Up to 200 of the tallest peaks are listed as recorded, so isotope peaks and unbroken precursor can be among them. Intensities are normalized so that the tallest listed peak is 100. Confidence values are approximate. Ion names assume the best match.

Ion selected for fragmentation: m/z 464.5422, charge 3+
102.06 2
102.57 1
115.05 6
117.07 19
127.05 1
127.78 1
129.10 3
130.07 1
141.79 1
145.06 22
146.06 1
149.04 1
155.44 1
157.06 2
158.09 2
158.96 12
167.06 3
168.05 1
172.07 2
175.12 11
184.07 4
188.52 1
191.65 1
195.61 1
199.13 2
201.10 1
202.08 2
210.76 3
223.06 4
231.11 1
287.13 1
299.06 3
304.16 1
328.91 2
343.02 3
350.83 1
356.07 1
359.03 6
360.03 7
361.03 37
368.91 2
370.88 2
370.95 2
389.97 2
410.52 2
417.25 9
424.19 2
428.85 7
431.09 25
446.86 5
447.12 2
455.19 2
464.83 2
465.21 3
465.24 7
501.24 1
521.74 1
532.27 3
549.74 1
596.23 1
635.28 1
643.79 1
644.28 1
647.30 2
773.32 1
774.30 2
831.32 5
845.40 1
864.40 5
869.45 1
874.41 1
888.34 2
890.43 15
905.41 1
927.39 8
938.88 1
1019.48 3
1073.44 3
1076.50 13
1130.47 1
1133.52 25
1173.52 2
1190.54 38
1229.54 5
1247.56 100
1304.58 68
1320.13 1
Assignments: 175.12 y1 +R, 304.16 y2 +E, 417.25 y3 +I, 532.27 y4 +D, 647.30 y5 +D, 890.43 y7 +SR, 1019.48 y8 +E, 1076.50 y9 +G, 1133.52 y10 +G, 1190.54 y11 +G, 1247.56 y12 +G, 1304.58 y13 +G, 145.06 b2 +SG, 202.08 b3 +G, 158.09 y1-NH3, 287.13 y2-NH3, 501.24 y8-H2O++, 1173.52 y11-NH3, 1229.54 y12-H2O, 643.79 y13-H2O++, 644.28 y13-NH3++, 127.05 b2-H2O, 184.07 b3-H2O, 117.07 a2, 115.05 int. GG, 172.07 int. GGG, 102.06 imm E, 146.06 b2 13C
Top hit: SGGGGGESRDDIER - 0.99
Mods: none; Matched intensity: 64%; Bonds covered: 12 of 13; Species: Nitrososphaera viennensis; Precursor neutral mass: 1390.605 Da; Peptide ends: one end was not made by the enzyme

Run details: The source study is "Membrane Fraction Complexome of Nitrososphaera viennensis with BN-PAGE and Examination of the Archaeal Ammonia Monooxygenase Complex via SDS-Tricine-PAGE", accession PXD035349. Sample species: Nitrososphaera viennensis EN76. Sample conditions: strain: EN76; material: membrane fraction; medium: freshwater medium with ammonium chloride and pyruvate; setting: continuous bioreactor culture; extract: n-dodecyl-beta-D-maltoside solubilised membrane proteins, gel bands. The digestion used trypsin. Acquisition instrument: Q Exactive HF. Fragment m/z values are singly charged equivalents where a charge could be assigned, and as recorded otherwise.